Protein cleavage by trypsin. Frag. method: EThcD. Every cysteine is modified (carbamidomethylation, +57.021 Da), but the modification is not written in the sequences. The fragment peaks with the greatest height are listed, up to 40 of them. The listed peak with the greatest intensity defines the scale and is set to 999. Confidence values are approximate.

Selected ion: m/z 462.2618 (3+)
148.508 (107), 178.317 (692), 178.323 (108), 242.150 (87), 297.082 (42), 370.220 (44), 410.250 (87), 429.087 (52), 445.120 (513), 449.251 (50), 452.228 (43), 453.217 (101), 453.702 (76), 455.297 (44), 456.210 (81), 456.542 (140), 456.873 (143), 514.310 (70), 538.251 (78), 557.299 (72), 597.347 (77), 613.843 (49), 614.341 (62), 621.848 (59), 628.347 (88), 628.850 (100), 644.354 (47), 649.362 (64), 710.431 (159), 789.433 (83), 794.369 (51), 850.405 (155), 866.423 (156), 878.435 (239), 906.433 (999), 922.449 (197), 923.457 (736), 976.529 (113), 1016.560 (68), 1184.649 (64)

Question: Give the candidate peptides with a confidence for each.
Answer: AAIHEHLLNAPAK 0.99

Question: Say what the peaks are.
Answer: 621.848 is y11++, 370.220 is z4, 597.347 is z6, 710.431 is z7, 976.529 is z9, 557.299 is z10++, 613.843 is z11++, 649.362 is z12++, 410.250 is c4, 789.433 is c7, 1016.560 is c9, 1184.649 is c11, 628.347 is c12++, 614.341 is z11++ isotope, 628.850 is c12++ isotope